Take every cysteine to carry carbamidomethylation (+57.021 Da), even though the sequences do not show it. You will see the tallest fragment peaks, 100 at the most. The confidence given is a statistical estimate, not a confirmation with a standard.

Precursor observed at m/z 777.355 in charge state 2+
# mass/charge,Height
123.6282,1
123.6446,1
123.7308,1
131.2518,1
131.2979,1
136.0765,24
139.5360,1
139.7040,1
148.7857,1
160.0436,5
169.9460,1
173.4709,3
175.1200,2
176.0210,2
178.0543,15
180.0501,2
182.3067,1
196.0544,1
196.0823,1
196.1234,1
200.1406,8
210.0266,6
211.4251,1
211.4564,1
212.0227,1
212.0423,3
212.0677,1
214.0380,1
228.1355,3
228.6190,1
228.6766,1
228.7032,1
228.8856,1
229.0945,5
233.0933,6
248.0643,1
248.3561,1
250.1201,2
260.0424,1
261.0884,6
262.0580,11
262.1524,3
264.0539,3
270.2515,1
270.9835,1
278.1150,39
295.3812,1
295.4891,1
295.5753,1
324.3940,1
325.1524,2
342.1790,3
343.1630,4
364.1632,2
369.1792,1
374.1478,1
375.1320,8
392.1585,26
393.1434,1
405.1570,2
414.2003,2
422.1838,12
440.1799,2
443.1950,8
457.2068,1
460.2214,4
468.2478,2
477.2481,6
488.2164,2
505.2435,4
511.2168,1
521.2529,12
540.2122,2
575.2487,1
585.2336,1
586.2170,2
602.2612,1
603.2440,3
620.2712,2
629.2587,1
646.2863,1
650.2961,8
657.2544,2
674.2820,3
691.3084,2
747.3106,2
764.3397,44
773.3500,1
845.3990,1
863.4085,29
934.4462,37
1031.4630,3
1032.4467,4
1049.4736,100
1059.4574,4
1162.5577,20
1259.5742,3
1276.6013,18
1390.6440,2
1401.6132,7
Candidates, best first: {"YNNIDAVNEVCSR": "confident"}
Mods: only the fixed ones; Matched intensity: 77%; Organism: Kuenenia stuttgartiensis; Observed mass: 1552.695 Da
Fragment assignments:
1049.47,y9+
764.34,y6+
278.12,b2+
934.45,y8+
863.41,y7+
392.16,b3+
136.08,imm(Y)
1162.56,y10+
1276.60,y11+
422.18,y3+
521.25,y4+
200.14,internal-NI-CO
650.30,y5+
375.13,b3-NH3+
261.09,b2-NH3+
477.25,a4+
229.09,internal-NN
343.16,internal-NID
1032.45,y9-NH3+
505.24,b4+
603.24,b5-NH3+
228.14,internal-NI
262.15,y2+
1031.46,y9-H2O+
342.18,internal-NNI
674.28,b6-NH3+
1259.57,y11-NH3+
175.12,y1+
364.16,a3+
250.12,a2+
747.31,y6-NH3+
405.16,y3-NH3+
414.20,internal-NIDA
620.27,b5+
691.31,b6+
488.22,b4-NH3+
1390.64,y12+
602.26,b5-H2O+
773.35,b7-NH3+
845.40,y7-H2O+
457.21,internal-NNID
374.15,b3-H2O+

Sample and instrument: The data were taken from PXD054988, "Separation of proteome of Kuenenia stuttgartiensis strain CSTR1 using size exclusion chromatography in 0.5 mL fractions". The biological source of the sample is Candidatus Kuenenia stuttgartensis. Conditions of this sample: run type: fraction series; strain: CSTR1; material: cell extract; extract: size exclusion fraction F17 (0.5 mL); fraction: F17. The protease used was trypsin. Instrument = Orbitrap Fusion; fragmentation = HCD.